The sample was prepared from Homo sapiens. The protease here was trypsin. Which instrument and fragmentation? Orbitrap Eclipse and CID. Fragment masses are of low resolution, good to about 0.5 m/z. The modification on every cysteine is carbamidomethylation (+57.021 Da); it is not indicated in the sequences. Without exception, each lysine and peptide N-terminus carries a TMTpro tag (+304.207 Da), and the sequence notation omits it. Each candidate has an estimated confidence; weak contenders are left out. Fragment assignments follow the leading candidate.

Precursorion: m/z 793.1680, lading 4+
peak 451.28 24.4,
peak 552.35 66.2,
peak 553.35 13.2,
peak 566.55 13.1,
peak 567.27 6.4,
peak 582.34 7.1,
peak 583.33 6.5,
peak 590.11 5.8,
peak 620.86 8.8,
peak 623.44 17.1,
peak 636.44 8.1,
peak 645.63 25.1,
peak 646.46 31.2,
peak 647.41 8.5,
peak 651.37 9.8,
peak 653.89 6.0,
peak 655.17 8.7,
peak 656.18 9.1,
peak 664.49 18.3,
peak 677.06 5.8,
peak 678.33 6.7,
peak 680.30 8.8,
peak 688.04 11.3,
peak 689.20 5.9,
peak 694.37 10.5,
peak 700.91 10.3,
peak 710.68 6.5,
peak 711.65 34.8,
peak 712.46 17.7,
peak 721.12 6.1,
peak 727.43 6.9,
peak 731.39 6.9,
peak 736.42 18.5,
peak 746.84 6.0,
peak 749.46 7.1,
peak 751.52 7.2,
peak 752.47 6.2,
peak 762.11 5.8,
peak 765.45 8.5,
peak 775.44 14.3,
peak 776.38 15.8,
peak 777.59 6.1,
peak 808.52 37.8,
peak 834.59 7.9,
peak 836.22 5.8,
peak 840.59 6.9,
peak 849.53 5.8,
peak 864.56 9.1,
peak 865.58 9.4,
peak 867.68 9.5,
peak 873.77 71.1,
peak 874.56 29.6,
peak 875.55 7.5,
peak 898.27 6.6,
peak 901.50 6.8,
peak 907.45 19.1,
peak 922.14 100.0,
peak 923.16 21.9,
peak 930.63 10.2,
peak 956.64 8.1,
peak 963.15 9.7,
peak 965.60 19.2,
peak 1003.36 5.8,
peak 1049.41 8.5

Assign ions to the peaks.
  451.28 y1 +K
  552.35 y2 +T
  651.37 y3 +V
  620.86 y7++
  664.49 y8++ +S
  834.59 y11++ +LNI
  963.15 y13++ +EQ
  808.52 b12++
  865.58 b13++ +N
  922.14 b14++ +I
  965.60 b15++ +S
  956.64 b15-H2O++
  553.35 y2 isotope

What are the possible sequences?
ALSEGCPLLEQLNISWCDQVTK 99%

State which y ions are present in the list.
y1, y2, y3, y7, y8, y11 and y13.

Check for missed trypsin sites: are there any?
None were missed.